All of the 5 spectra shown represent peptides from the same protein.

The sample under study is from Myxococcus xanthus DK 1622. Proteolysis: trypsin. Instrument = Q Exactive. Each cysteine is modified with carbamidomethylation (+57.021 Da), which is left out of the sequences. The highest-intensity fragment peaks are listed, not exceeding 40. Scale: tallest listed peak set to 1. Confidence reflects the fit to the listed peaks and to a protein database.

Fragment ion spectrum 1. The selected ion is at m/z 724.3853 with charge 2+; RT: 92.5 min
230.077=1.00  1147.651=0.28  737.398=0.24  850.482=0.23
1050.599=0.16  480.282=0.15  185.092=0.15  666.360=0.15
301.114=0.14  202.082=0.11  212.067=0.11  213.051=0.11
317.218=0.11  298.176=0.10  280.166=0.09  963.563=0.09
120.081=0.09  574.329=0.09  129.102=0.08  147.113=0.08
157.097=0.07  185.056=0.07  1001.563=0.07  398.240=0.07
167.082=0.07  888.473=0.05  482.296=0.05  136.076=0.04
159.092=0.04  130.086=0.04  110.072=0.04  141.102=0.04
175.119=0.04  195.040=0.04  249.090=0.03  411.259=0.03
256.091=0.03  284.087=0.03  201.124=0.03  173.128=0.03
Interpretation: DNAPSILAWYGLK (99%)
Fragment annotation: 230.077 is b2, 1147.651 is y10, 737.398 is y6, 850.482 is y7, 1050.599 is y9, 480.282 is y4, 185.092 is int. PS, 666.360 is y5, 301.114 is b3, 202.082 is a2, 212.067 is b2-H2O, 213.051 is b2-NH3, 317.218 is y3, 298.176 is int. PSI, 280.166 is int. PSI-H2O, 963.563 is y8, 574.329 is y10 2+, 129.102 is y1-H2O, 147.113 is y1, 157.097 is int. PS-CO, 167.082 is int. PS-H2O, 482.296 is int. PSILA, 136.076 is immonium Y, 159.092 is immonium W, 130.086 is y1-NH3, 411.259 is int. PSIL, 284.087 is b3-NH3, 201.124 is int. SI, 173.128 is int. SI-CO

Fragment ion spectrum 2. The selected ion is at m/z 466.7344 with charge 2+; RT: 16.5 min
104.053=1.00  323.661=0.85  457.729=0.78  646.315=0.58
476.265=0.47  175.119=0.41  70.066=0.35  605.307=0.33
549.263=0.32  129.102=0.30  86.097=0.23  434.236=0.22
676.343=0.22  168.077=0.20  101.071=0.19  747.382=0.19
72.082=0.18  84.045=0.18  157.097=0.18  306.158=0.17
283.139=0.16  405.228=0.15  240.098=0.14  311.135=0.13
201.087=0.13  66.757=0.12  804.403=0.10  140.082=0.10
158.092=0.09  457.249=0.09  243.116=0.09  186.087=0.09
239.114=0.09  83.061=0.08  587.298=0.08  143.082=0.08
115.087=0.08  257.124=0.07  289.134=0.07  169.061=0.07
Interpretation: QGAAEAVMR (99%)
Fragment annotation: 104.053 is immonium M, 457.729 is parent-H2O 2+, 476.265 is y4, 175.119 is y1, 605.307 is y5, 676.343 is y6, 168.077 is b2-H2O, 101.071 is a1, 747.382 is y7, 72.082 is immonium V, 84.045 is immonium E-H2O, 306.158 is y2, 405.228 is y3, 240.098 is b3-NH3, 311.135 is b4-NH3, 201.087 is int. AE, 804.403 is y8, 158.092 is a2, 186.087 is b2, 239.114 is b3-H2O, 587.298 is y5-H2O, 143.082 is int. AA, 115.087 is int. AA-CO, 257.124 is b3, 289.134 is y2-NH3, 169.061 is b2-NH3

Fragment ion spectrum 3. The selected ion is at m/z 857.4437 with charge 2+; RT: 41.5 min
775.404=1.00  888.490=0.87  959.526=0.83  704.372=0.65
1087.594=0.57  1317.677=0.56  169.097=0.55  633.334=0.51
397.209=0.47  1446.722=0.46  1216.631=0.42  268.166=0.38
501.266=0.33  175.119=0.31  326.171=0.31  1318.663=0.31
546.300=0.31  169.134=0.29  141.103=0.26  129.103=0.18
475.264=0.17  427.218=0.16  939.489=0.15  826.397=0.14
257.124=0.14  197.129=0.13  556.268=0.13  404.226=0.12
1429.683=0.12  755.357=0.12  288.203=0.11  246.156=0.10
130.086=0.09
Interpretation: APVETEQALAASAASAAR (99%)
Fragment annotation: 775.404 is y9, 888.490 is y10, 959.526 is y11, 704.372 is y8, 1087.594 is y12, 1317.677 is y14, 169.097 is b2, 633.334 is y7, 397.209 is b4, 1446.722 is y15, 1216.631 is y13, 268.166 is b3, 175.119 is y1, 326.171 is int. PVE, 546.300 is y6, 169.134 is int. PV-CO, 141.103 is a2, 475.264 is y5, 427.218 is int. PVET, 939.489 is b9, 826.397 is b8, 197.129 is int. PV, 404.226 is y4, 1429.683 is y15-NH3, 755.357 is b7, 246.156 is y2

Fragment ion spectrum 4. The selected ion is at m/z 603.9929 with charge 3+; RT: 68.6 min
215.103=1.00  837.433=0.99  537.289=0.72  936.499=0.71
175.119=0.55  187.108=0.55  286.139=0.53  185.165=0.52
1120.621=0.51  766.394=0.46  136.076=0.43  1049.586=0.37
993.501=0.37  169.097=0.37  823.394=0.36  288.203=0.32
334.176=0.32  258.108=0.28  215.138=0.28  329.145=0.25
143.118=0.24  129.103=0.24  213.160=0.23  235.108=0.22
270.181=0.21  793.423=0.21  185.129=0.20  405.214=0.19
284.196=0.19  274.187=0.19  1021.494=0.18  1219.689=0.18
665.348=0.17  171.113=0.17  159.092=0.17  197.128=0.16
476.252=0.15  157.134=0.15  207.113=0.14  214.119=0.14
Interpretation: VDAAAYVALVATQPQHR (99%)
Fragment annotation: 215.103 is b2, 837.433 is y7, 537.289 is y4, 936.499 is y8, 175.119 is y1, 187.108 is a2, 286.139 is b3, 185.165 is int. LV-CO, 1120.621 is y10, 766.394 is y6, 136.076 is immonium Y, 1049.586 is y9, 334.176 is int. AYV, 258.108 is int. DAA, 329.145 is int. DAAA, 143.118 is int. VA-CO, 213.160 is int. LV, 235.108 is int. AY, 185.129 is int. AL, 405.214 is int. AAYV, 284.196 is int. VAL, 1219.689 is y11, 665.348 is y5, 171.113 is int. VA, 157.134 is int. AL-CO, 207.113 is int. AY-CO, 214.119 is int. AAA

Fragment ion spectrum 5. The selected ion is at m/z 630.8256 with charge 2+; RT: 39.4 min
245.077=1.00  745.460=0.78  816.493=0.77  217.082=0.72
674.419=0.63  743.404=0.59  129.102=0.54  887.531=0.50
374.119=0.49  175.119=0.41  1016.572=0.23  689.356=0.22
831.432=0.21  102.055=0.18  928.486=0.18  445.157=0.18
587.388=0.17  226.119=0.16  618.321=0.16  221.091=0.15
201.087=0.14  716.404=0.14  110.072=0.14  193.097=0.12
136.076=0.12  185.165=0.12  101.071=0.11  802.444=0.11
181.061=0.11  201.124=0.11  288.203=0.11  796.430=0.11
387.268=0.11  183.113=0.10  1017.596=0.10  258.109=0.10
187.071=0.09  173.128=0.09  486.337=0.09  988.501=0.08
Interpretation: DEEAAASTVVLR (99%)
Fragment annotation: 245.077 is b2, 745.460 is y7, 816.493 is y8, 217.082 is a2, 674.419 is y6, 887.531 is y9, 374.119 is b3, 175.119 is y1, 1016.572 is y10, 102.055 is immonium E, 445.157 is b4, 587.388 is y5, 201.087 is int. EA, 201.124 is int. TV, 288.203 is y2, 387.268 is y3, 183.113 is int. TV-H2O, 173.128 is int. TV-CO, 486.337 is y4

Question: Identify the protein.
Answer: Acetyltransferase, GNAT family (MXAN_4161, Q1D4T7).

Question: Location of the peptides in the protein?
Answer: APVETEQALAASAASAAR (69-86), DNAPSILAWYGLK (110-122), DEEAAASTVVLR (196-207), VDAAAYVALVATQPQHR (208-224), QGAAEAVMR (226-234).

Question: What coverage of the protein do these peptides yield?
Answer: 69 of the 283 residues, or 24%.